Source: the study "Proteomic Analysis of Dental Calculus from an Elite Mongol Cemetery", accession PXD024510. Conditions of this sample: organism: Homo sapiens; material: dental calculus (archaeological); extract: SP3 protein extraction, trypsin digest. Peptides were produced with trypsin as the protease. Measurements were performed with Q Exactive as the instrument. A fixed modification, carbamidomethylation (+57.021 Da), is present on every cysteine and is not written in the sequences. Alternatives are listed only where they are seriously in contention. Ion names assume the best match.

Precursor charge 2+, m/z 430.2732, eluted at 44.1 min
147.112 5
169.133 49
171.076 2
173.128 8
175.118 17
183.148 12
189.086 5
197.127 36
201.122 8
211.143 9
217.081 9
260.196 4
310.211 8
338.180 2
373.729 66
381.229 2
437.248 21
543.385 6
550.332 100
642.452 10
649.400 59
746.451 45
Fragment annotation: y_4 = 550.332; y_6^2 = 373.729; y_5 = 649.400; PV-CO internal = 169.133; y_6 = 746.451; PV internal = 197.127; y_3 = 437.248; y_1 = 175.118; a_2 = 183.148; b_2 = 211.143; b_3 = 310.211; y_2 = 338.180
Top candidate: IPVLVYR
How sure: 0.50
Other possibilities: IPVIVYR (0.50)